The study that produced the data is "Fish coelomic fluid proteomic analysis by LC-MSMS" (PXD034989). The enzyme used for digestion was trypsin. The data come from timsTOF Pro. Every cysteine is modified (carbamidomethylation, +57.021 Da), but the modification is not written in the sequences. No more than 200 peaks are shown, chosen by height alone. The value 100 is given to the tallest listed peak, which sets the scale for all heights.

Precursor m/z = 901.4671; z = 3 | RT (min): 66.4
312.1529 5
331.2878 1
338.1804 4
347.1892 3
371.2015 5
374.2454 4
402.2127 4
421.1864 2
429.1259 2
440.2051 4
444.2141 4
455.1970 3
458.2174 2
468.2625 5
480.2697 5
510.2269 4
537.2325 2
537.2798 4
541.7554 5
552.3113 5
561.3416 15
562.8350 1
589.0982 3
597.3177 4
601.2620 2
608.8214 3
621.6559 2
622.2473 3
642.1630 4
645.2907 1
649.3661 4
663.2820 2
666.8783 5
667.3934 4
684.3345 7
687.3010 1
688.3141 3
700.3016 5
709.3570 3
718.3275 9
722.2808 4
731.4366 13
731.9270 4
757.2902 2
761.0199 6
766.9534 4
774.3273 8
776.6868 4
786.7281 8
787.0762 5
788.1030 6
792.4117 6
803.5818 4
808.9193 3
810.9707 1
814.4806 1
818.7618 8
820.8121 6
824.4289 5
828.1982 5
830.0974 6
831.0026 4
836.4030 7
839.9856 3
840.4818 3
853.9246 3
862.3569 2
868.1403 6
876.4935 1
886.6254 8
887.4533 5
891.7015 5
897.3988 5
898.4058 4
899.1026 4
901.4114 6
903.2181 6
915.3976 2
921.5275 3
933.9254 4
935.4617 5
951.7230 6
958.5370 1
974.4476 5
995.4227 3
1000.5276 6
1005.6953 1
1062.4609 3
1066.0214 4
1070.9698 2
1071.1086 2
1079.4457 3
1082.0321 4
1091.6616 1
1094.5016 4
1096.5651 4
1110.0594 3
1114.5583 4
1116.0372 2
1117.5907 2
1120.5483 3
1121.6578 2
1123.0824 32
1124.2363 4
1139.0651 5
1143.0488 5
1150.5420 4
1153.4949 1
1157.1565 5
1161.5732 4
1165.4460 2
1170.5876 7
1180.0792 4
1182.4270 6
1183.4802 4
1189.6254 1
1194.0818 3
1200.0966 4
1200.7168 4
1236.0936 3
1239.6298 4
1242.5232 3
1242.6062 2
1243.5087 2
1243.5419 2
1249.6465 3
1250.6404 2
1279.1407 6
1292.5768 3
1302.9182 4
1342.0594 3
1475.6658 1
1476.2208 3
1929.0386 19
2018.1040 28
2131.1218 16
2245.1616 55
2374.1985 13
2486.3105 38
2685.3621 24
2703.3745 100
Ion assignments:
- y3, 374.2454
- y7, 814.4806
- y10, 1121.6578
- y10++, 561.3416
- y12++, 666.8783
- y15++, 839.9856
- y16++, 921.5275
- y17, 1929.0386
- y19, 2131.1218
- y20, 2245.1616
- y20++, 1123.0824
- y22, 2486.3105
- b4, 458.2174
- b6, 687.3010
- b7, 774.3273
- b11, 1242.5232
- y20-NH3++, 1114.5583
- b3-H2O, 312.1529
- b7-NH3, 757.2902
- b10-H2O, 1153.4949
- internal PLNVQ, 552.3113
- internal PPLNVQ, 649.3661
- y15++ M+1, 840.4818
Assignment: SELQNDSSYFAKPNPPLNVQVQVK
How sure: highly likely
Competing matches: n/a
Formula: C120H188N32O39; Calculated monoisotopic mass: 2701.3711 Da; Precursor error: +3.1 ppm; Cleavages seen: 12 of 23; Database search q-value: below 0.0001; Measured neutral mass: 2701.379 Da